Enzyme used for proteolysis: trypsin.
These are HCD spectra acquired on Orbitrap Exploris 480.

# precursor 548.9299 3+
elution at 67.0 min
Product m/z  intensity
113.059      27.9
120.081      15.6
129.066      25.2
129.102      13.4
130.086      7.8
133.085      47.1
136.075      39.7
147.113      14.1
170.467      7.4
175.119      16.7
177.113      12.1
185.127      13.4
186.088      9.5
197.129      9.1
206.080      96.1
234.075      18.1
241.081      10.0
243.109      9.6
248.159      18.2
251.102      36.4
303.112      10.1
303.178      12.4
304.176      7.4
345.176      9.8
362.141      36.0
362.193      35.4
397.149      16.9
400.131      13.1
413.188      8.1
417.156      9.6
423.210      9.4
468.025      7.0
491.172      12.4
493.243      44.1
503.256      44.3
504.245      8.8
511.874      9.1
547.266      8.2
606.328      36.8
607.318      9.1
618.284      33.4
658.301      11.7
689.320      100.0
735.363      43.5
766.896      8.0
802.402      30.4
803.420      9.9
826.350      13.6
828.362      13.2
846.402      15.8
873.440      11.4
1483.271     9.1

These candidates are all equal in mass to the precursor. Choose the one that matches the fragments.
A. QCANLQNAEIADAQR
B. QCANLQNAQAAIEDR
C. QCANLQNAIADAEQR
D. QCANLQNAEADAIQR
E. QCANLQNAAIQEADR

C; QCANLQNAIADAEQR.

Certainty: firm
Ion assignments:
mz,ion
175.119,y1
303.178,y2
503.256,y4
618.284,y5
689.320,y6
802.402,y7
873.440,y8
303.112,b3
417.156,b4
658.301,b6
400.131,b4-NH3
826.350,b8-NH3